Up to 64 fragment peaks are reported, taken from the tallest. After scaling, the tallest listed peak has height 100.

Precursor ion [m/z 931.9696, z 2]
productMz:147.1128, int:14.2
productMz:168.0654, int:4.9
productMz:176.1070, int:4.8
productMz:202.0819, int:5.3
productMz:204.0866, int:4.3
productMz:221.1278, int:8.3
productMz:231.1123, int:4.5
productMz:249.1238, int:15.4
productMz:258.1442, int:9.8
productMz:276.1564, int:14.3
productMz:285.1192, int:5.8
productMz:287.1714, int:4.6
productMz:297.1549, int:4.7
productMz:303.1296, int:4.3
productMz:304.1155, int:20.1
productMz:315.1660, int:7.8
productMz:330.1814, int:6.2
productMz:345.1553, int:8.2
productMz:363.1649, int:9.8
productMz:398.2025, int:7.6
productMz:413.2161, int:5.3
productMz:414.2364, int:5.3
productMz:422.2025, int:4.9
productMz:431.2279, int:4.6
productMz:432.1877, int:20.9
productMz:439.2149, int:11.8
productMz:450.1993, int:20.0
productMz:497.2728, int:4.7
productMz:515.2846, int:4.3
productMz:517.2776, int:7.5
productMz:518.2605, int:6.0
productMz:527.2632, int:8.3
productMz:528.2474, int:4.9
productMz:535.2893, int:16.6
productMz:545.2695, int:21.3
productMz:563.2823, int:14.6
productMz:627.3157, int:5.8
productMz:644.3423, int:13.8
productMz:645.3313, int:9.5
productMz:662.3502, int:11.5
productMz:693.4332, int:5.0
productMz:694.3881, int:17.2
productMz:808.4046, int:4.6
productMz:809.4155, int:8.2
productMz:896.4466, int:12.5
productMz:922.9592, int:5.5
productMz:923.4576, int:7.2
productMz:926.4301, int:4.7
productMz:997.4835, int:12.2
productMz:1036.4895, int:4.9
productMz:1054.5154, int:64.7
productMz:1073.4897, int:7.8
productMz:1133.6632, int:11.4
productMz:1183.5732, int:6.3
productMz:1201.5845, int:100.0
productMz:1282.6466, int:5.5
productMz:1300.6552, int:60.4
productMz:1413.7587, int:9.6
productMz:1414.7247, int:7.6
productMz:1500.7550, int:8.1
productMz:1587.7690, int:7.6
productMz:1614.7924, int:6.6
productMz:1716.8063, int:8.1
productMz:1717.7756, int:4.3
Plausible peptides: {"FTNSLVFGTSDRVYEK": "confident, 99%"}
Mods: none
Monoisotopic mass: 1861.9210 Da
Explained intensity: 83%
Backbone bonds with an ion: 13 of 15
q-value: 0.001
Peptide ends: one end was not made by the enzyme
Peak assignments:
ion	m/z
y1	147.11
y2	276.16
y3	439.21
y5	694.39
y7	896.45
y8	997.48
y10	1201.58
y11	1300.66
y12	1413.76
y13	1500.76
y14	1614.79
b2	249.12
b3	363.16
b4	450.20
b5	563.28
b6	662.35
b7	809.42
b10	1054.52
b14	1587.77
b15	1716.81
y2-H2O	258.14
y10-H2O	1183.57
y11-H2O	1282.65
b2-H2O	231.11
b3-H2O	345.16
b4-H2O	432.19
b5-H2O	545.27
b6-H2O	644.34
b6-NH3	645.33
b10-H2O	1036.49
a2	221.13
a4	422.20
a5	535.29
precursor-H2O^2	922.96
precursor-NH3^2	923.46
int. NS	202.08
int. TNS-H2O	285.12
int. NSL-H2O	297.15
int. TNS	303.13
int. TSD	304.12
int. NSL	315.17
int. NSLV	414.24

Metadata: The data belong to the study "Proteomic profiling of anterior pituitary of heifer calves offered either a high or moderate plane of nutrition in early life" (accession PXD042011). Sample origin: Bos taurus. Recorded for this sample: material: anterior pituitary; time: 21 weeks of age. Digest: trypsin. MS2 spectra: HCD, acquired on Q Exactive HF.